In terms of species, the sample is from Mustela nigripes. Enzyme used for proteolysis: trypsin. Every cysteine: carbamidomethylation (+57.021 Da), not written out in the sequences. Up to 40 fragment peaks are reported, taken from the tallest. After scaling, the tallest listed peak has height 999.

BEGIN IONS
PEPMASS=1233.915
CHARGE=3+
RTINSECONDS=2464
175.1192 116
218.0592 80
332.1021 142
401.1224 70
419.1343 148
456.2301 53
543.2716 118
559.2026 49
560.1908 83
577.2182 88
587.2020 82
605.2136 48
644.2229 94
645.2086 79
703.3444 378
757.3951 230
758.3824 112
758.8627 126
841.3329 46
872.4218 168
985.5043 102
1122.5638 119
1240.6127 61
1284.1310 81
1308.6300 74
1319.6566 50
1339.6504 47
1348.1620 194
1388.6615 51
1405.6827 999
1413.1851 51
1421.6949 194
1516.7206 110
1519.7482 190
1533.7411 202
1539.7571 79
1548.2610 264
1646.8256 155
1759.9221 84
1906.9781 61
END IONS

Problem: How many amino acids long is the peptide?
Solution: 35 residues in total.

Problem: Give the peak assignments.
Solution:
m/z 175.1192: y1
m/z 218.0592: b2
m/z 332.1021: b3
m/z 401.1224: b4-H2O
m/z 419.1343: b4
m/z 456.2301: y4
m/z 577.2182: a5
m/z 587.2020: b5-H2O
m/z 605.2136: b5
m/z 644.2229: b6-H2O
m/z 645.2086: b6-NH3
m/z 703.3444: y13++
m/z 757.3951: y7
m/z 758.8627: y14-NH3++
m/z 841.3329: b8-NH3
m/z 872.4218: y8
m/z 985.5043: y9
m/z 1122.5638: y10
m/z 1240.6127: y23++
m/z 1284.1310: y24++
m/z 1308.6300: y12
m/z 1319.6566: y25++
m/z 1339.6504: y26-NH3++
m/z 1348.1620: y26++
m/z 1388.6615: y13-NH3
m/z 1405.6827: y13
m/z 1413.1851: y27-NH3++
m/z 1421.6949: y27++
m/z 1516.7206: y14-NH3
m/z 1519.7482: y29++
m/z 1533.7411: y14
m/z 1539.7571: y30-NH3++
m/z 1548.2610: y30++
m/z 1646.8256: y15
m/z 1759.9221: y16
m/z 1906.9781: y17

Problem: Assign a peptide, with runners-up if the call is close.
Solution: CGNSWGPVFGASGGTTQEFLLQPGEHIDTISGSHR (secure)

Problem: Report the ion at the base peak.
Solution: The signal at m/z 1405.6827 corresponds to y13, namely the last 13 residues (PGEHIDTISGSHR), charge 1+.

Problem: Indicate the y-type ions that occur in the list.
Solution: y1, y4, y7, y8, y9, y10, y12, y13, y14, y15, y16, y17, y23, y24, y25, y26, y27, y29 and y30.

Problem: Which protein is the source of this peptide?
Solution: Zymogen granule protein 16 homolog B (ZG16B, A0A8U0SUI6, Mustela putorius), residues 57 to 91.

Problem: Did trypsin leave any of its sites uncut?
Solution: Zero missed sites.